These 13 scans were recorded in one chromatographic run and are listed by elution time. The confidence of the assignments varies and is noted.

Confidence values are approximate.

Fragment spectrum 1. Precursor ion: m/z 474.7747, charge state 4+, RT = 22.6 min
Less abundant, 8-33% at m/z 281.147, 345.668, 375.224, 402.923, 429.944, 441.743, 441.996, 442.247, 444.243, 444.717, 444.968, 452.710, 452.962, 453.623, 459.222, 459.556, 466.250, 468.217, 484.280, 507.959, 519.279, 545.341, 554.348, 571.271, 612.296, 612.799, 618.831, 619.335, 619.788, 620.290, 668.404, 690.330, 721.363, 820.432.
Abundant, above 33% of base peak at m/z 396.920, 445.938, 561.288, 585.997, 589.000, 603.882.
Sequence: VKKKTGPPAVTVEDADKL (probable)
Ions assigned:
mz,ion
281.147,y5++
345.668,y6++
375.224,y3
402.923,b12+++
445.938,b13+++
484.280,b14+++
507.959,b15+++
545.341,b11-H2O++
554.348,b11++
561.288,y5
589.000,b17+++
603.882,b12++
618.831,y12-H2O++
619.335,y12-H2O++ M+1
668.404,b13++
690.330,y6

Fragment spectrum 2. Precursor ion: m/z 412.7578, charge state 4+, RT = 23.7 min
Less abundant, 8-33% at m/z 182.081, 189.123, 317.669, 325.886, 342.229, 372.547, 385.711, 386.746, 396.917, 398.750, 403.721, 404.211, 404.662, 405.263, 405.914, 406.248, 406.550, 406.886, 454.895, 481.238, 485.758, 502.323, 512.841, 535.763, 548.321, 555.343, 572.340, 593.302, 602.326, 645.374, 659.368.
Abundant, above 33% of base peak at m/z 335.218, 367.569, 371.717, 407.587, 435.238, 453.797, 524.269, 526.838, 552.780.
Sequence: KPRKPVTVPPLM[+15.9949]RL (probable)
Ions assigned:
mz,ion
335.218,b9+++
367.569,b10+++
371.717,y6++
405.263,b11+++
435.238,y3
453.797,b8++
502.323,b9++
548.321,y4
645.374,y5

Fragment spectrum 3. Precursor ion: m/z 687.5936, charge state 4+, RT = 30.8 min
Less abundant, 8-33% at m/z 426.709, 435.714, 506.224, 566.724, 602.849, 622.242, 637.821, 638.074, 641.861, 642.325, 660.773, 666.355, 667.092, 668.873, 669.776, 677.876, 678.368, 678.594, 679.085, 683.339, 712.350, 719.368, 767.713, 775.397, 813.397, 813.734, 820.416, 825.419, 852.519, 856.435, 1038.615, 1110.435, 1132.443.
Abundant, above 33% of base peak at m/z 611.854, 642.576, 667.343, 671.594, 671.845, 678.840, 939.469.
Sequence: AM[+15.9949]TRDSSSGGSIRLITLDGTGAHHKY (uncertain)
Ions assigned:
mz,ion
426.709,y8-H2O++
435.714,y8++
671.594,precursor-CH4SO++++
671.845,precursor-CH4SO++++ M+1
683.339,precursor-NH3++++
712.350,y6
767.713,b23+++
813.397,y7
825.419,b16++
939.469,b18++

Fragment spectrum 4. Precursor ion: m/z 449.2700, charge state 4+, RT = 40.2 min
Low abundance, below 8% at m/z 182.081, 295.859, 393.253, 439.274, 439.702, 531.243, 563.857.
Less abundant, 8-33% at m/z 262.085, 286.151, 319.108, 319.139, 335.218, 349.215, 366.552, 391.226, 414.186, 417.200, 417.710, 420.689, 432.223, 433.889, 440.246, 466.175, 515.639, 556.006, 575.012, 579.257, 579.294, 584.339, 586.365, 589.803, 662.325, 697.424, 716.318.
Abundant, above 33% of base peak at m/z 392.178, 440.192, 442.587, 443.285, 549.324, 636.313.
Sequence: AGVEKVIPDIRKRAEL (probable)
Ions assigned:
mz,ion
295.859,y7+++
349.215,b7++
366.552,y9+++
443.285,y7++
549.324,y9++
556.006,y14+++
575.012,y15+++
584.339,b6
697.424,b7

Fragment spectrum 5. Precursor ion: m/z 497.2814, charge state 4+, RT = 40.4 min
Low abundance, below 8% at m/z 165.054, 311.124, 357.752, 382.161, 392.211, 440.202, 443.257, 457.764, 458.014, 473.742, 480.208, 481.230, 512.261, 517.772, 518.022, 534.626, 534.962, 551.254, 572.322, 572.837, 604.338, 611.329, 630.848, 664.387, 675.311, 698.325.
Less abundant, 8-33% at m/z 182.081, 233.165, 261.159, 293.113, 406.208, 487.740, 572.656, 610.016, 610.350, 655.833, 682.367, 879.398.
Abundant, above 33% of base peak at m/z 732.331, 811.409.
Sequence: SALIM[+15.9949]NPVVESDKKRAVL (probable)
Ions assigned:
mz,ion
357.752,y6++
457.764,y16++++
458.014,y16++++ M+1
534.626,y14+++
534.962,y14+++ M+1
572.322,y15+++
572.656,y15+++ M+1
572.837,y10++
610.016,y16+++
610.350,y16+++ M+1

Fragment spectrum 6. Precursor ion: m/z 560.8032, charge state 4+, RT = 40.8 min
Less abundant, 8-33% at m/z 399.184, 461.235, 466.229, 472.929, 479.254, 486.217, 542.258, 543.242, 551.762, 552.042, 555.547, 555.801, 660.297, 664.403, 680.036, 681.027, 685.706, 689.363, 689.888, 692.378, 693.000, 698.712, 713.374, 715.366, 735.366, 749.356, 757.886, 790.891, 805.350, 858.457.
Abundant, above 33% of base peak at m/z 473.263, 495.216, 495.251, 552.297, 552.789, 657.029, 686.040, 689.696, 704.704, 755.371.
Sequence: KATSVGVKETEANNFLEKKF (probable)
Ions assigned:
mz,ion
555.801,y9++
664.403,y5
681.027,y18+++
692.378,b19+++
704.704,y19+++
715.366,b14++
735.366,y12++

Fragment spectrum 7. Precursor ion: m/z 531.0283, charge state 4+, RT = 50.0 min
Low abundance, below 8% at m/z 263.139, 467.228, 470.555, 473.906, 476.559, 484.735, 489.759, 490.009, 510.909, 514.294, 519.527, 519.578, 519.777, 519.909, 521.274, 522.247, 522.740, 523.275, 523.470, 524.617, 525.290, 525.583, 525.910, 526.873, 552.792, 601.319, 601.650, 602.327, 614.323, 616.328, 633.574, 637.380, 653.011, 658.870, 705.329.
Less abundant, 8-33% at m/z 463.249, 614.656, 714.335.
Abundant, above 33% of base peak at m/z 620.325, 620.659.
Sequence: SRELGTGC[+57.0215]LKPKFGGAAAGPF (uncertain)
Ions assigned:
mz,ion
263.139,y2
601.319,b18+++
601.650,b18+++ M+1
620.325,b19+++
620.659,b19+++ M+1

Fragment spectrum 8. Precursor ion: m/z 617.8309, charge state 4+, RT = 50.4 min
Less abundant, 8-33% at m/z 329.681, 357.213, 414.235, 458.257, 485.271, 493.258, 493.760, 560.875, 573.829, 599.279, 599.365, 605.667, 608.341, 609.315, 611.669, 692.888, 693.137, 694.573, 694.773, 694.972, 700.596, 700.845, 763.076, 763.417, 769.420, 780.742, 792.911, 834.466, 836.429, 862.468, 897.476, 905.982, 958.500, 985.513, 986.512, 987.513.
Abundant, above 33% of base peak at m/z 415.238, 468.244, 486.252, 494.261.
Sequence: KAQAVVNGEIKEISLDDYKGKY (uncertain)
Ions assigned:
mz,ion
329.681,y5++
763.076,b21+++
763.417,b21+++ M+1
780.742,y21+++
897.476,b9
905.982,b17++
987.513,b18++

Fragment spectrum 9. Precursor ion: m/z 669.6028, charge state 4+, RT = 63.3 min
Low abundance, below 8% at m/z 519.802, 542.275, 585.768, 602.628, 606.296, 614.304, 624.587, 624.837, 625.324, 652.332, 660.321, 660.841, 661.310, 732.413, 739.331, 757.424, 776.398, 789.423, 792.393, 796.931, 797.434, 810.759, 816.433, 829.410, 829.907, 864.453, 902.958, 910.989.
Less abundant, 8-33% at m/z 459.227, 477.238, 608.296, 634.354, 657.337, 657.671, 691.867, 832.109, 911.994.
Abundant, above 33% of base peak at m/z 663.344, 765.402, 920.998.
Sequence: DINGREAVEVEPVLKGTKSTLEQY (probable)
Ions assigned:
mz,ion
542.275,b10++
634.354,y11++
732.413,y13++
739.331,b7-NH3
789.423,b22+++
796.931,y14++
797.434,y14++ M+1
816.433,y22+++
832.109,b23+++
910.989,y16++

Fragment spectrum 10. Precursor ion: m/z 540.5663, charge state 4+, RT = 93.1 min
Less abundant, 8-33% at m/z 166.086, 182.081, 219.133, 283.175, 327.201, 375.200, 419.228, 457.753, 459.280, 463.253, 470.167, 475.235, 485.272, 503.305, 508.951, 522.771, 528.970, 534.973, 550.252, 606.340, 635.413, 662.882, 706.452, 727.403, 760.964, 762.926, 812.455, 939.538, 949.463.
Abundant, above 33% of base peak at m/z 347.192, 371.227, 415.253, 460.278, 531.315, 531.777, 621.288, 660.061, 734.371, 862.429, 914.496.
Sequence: KLNELSAREAVIEAVKILY (probable)
Ions assigned:
mz,ion
182.081,y1
485.272,b4
508.951,b14+++
606.340,b11++
635.413,y5
660.061,b18+++
662.882,b12++
706.452,y6
727.403,b13++
762.926,b14++
812.455,b15++

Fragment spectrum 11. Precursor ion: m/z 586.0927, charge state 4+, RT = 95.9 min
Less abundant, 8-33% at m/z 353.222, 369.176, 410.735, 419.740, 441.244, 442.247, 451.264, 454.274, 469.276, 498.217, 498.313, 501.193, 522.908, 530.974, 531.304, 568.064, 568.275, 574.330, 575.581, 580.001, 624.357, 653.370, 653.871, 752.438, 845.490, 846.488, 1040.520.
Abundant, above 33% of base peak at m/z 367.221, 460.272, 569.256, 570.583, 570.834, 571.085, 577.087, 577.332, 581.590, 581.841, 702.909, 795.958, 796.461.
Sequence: RVPTPTVSVVDLVVQVEKKTF (probable)
Ions assigned:
mz,ion
367.221,b7-H2O++
410.735,b8-H2O++
419.740,b8++
454.274,b4
460.272,b9-H2O++
469.276,b9++
530.974,y14+++
531.304,y14+++ M+1
581.590,precursor-H2O++++
581.841,precursor-H2O++++ M+1
653.370,y11++
653.871,y11++ M+1
702.909,y12++
752.438,y13++
795.958,b15++
796.461,b15++ M+1
845.490,b16++

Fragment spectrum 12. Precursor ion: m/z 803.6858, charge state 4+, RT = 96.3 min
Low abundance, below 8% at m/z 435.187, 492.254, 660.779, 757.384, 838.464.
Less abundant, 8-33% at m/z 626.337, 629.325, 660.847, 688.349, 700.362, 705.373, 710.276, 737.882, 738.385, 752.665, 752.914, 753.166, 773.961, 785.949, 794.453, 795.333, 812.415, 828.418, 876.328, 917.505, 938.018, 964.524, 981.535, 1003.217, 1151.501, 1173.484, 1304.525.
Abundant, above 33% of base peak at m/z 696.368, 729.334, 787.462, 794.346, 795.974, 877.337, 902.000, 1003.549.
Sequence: AATAAATAAGAPAAAISAPPQPGAPSLIGRLGSAVW (uncertain)
Ions assigned:
mz,ion
629.325,b8
700.362,b9
757.384,b10
828.418,b11
902.000,y18++

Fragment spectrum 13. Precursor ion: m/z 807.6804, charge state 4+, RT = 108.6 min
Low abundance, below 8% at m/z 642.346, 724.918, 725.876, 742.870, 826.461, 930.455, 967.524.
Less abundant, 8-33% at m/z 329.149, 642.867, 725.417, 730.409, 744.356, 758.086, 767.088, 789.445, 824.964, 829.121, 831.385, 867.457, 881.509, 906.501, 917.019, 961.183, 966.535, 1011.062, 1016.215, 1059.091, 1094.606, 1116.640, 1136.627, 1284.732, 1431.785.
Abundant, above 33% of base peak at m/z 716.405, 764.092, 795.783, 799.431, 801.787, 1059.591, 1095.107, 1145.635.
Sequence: APVPVSANLGPLPAFPSPASSIQVVSGSASIFY (probable)
Ions assigned:
mz,ion
329.149,y2
744.356,y7
831.385,y8
906.501,b10
930.455,y9
1116.640,b12
1284.732,b14
1431.785,b15

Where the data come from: Source organism: Chlamydomonas reinhardtii. Co-fractionation and crosslinking mass spectrometry to discover conserved protein complexes in Chlamydomonas reinhardtii. A native cell extract was separated by size exclusion chromatography. Each fraction was crosslinked with DSSO and digested with trypsin or chymotrypsin, and each digest was run twice. Sample conditions: run type: fraction series; strain: UTEX 90; material: whole-cell native extract; treatment: DSSO crosslinking (0.5 mM, 1 hour); extract: size exclusion chromatography fraction of native extract; fraction: SEC fraction 15. The proteins underwent chymotrypsin digestion. Acquired on Orbitrap Fusion Lumos with CID.